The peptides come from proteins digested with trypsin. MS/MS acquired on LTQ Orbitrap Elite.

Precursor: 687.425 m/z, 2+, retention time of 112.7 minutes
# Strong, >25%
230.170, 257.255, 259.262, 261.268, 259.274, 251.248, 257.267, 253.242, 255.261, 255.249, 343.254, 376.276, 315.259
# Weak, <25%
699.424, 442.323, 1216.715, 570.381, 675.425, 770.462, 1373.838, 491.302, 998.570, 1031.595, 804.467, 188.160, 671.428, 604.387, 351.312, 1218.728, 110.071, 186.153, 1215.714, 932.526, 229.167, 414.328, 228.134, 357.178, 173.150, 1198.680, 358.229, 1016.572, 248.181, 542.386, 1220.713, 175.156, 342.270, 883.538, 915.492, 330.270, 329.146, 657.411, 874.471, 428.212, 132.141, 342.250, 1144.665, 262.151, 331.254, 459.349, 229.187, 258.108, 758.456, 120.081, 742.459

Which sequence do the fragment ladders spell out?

The precursor, m/z 687.425 with charge state 2+, has neutral mass 1372.835 Da.

y ions, from the C-terminus, starting at water plus a proton (19.018):
y1 376.276: +357.258 = K(+229.16)
y2 491.302: +115.026 = D
y3 604.387: +113.085 = L/I
y4 675.425: +71.038 = A
y5 804.467: +129.042 = E
y6 932.526: +128.059 = Q
y7 1031.595: +99.069 = V
From the last y ion to the intact peptide (MH+): 342.25 = L/I with the terminal +229.16

b ladder as read from the N-terminus, with a proton (1.007) as the base:
b1 343.254: +342.247 = L/I with the terminal +229.16
b2 442.323: +99.069 = V
b3 570.381: +128.058 = Q
b4 699.424: +129.043 = E
b5 770.462: +71.038 = A
b6 883.538: +113.076 = L/I
b7 998.570: +115.032 = D
(MH+ - H2O) less the final b ion: 357.26 = K(+229.16)

The matching sequence is [TMT6plex]-IVQEALDK[TMT6plex], which has a calculated mass of 1372.833 Da. The masses do not tell L from I, so that choice is not read from the ladders.

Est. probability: 98%
Interpreted peaks:
tag ion	230.170
b1+	343.254
y1+	376.276
a1+	315.259
b4+	699.424
b2+	442.323
b3+	570.381
y4+	675.425
b5+	770.462
prec+	1373.838
y2+	491.302
b7+	998.570
y7+	1031.595
y5+	804.467
a4+	671.428
y3+	604.387
y6+	932.526
a2+	414.328
internal VQE	357.178
a3+	542.386
b6+	883.538
y6-NH3+	915.492
internal QEA	329.146
y4-H2O+	657.411
internal VQEA	428.212